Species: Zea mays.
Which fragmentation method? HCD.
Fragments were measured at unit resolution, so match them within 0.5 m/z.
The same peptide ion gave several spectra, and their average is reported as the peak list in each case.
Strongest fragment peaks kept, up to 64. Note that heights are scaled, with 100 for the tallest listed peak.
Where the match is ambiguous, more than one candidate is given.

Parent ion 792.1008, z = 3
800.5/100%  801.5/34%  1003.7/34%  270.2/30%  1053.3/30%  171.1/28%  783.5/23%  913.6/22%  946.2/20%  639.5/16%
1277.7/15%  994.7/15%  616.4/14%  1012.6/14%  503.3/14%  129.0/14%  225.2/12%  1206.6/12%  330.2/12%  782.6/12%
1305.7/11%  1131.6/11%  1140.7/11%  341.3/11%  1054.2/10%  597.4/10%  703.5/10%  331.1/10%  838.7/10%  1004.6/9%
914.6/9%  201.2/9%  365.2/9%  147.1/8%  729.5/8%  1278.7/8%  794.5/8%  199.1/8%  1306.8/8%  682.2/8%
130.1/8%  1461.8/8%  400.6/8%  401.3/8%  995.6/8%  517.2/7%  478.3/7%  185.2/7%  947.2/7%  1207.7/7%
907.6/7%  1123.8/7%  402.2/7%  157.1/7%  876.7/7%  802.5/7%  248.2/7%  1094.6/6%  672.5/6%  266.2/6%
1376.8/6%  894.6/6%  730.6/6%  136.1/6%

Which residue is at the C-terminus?
K, lysine.

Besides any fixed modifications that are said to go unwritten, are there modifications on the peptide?
No, none.

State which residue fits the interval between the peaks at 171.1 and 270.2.
The difference is 99.1, which corresponds to valine (V), residue mass 99.1.

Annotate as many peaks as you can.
{"y1": 147.1, "b2": 171.1, "b4++": 185.2, "b3": 270.2, "a4": 341.3, "y5": 503.3, "y6": 616.4, "y12++": 639.5, "b12++": 682.2, "y7": 703.5, "y8-NH3": 783.5, "y8": 800.5, "y8 M+1": 801.5, "y15++": 838.7, "y9": 913.6, "y9 M+1": 914.6, "y17++": 946.2, "y18-H2O++ or y10-H2O": 994.7, "y18++": 1003.7, "y10": 1012.6, "y19++": 1053.3, "y11-NH3": 1123.8, "y21++": 1131.6, "y11": 1140.7, "y12": 1277.7, "y12 M+1": 1278.7, "y13": 1376.8, "b13": 1461.8}

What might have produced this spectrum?
IGVVDSQWIVHQVIPSLGNQGK
Match confidence: very high
Runners-up: n/a

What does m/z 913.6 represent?
The m/z 913.6 peak is y9, meaning the last 9 residues (IPSLGNQGK), charge 1+.

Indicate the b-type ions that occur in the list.
b2, b3, b4, b12 and b13.

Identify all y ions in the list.
y1, y5, y6, y7, y8, y9, y10, y11, y12, y13, y15, y17, y18, y19 and y21.